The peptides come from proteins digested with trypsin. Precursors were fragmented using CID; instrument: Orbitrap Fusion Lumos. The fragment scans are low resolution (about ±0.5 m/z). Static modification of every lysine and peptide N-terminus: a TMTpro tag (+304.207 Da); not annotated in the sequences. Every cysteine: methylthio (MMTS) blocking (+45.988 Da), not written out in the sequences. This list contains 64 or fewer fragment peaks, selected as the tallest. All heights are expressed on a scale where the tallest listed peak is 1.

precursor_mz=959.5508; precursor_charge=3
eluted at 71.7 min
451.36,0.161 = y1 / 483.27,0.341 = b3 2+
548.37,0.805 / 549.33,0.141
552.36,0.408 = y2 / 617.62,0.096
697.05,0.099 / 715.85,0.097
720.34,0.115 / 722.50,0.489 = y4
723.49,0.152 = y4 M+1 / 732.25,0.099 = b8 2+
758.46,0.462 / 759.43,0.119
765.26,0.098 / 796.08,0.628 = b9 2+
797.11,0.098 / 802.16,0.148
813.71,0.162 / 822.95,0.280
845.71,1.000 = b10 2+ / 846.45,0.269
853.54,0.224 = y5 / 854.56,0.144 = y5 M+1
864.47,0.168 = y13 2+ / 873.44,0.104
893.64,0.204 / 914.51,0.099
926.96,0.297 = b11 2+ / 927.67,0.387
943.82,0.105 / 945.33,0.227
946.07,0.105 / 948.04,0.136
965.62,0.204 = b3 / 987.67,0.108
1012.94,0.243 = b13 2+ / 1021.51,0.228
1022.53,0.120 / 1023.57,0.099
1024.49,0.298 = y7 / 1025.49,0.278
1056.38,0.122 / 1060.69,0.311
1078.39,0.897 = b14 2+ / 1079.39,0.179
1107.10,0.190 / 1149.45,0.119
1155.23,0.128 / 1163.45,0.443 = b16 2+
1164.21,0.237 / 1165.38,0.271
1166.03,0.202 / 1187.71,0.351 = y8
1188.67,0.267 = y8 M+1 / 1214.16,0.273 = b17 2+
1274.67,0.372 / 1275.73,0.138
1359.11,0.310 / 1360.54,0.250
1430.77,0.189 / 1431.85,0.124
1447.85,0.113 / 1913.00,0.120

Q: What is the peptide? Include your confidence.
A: LKDPSLEAQVYGNMGITK (near certain)

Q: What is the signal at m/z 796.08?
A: The peak at m/z 796.08 is the ion b9 2+, which here means the first 9 residues (LKDPSLEAQ), charge 2+.